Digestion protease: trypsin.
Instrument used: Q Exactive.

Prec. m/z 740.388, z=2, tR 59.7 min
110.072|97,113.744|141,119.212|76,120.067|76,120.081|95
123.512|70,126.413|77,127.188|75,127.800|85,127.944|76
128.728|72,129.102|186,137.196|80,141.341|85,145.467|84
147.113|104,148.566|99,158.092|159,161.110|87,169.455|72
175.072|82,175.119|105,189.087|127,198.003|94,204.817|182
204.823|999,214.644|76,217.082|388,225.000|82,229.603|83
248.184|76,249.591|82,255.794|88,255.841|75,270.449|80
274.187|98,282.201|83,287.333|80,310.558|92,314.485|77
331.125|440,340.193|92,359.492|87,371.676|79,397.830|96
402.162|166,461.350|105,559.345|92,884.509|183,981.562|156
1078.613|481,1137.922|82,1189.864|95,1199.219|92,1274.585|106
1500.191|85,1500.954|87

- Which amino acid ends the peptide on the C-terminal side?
  Lysine, written K.

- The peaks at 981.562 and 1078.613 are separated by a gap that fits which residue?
  Peak-to-peak difference 97.051; matches proline (P), residue mass 97.053.

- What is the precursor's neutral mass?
  1478.761 Da, found by subtracting 1.00728 from the m/z and multiplying the difference by 2.

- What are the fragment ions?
  147.113 y1+, 559.345 y5+, 884.509 y8+, 981.562 y9+, 1078.613 y10+, 217.082 b2+, 331.125 b3+, 402.162 b4+, 129.102 y1-H2O+, 189.087 a2+

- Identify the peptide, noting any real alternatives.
  SENAPPPDIEVAIK
Conf.: high
Other contenders: none

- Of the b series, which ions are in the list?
  b2, b3 and b4.

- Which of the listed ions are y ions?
  y1, y5, y8, y9 and y10.